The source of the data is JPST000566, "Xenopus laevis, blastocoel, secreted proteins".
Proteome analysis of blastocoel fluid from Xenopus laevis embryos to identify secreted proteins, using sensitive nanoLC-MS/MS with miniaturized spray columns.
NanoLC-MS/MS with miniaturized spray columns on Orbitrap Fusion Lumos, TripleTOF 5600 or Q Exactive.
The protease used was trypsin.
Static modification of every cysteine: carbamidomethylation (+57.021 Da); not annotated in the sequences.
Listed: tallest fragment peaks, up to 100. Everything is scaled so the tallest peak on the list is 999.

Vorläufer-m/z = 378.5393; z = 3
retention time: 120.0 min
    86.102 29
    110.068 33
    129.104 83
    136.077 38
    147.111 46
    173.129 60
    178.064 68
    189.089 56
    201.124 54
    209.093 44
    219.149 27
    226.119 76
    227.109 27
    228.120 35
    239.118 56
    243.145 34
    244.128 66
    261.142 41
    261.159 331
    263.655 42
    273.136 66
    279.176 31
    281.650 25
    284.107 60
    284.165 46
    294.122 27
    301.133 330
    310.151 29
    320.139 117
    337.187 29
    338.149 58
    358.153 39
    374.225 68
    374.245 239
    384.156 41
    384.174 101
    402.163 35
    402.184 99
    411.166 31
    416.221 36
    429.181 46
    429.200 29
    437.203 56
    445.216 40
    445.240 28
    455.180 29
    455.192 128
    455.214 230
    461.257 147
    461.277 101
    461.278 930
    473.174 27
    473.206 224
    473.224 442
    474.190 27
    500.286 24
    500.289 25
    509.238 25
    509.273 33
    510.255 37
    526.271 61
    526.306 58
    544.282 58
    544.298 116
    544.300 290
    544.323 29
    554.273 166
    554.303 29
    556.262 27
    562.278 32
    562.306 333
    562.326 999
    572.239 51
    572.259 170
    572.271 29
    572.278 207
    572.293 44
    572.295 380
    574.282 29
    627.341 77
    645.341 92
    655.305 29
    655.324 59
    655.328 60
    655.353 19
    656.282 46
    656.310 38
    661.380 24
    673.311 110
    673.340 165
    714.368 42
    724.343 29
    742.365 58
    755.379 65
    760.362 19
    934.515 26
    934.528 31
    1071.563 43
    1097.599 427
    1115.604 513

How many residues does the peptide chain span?
Peptide length = 10 residues.

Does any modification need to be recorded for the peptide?
None.

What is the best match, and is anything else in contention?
{"YHTAVTSLNK": "high"}

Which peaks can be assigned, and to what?
129.104: y1-H2O | 136.077: imm(Y) | 147.111: y1 | 243.145: y2-H2O | 244.128: y2-NH3 | 261.159: y2 | 273.136: a2 | 301.133: b2 | 310.151: int HTA | 374.245: y3 | 384.174: b3-H2O | 402.184: b3 | 416.221: int TSLN | 455.214: b4-H2O | 461.277: y4 | 473.206: b4 | 544.298: a5 | 544.300: y5-H2O | 554.273: b5-H2O | 562.326: y5 | 572.278: b5 | 645.341: a6 | 655.324: b6-H2O | 661.380: y6 | 673.340: b6 | 742.365: b7-H2O | 760.362: b7

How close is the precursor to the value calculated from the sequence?
The m/z should be 378.5365 in theory, so the error is +7.4 ppm.

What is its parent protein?
Serotransferrin-A (tf-a, P20233), residues 676 to 685 (not unique: other genes encoding it, 5).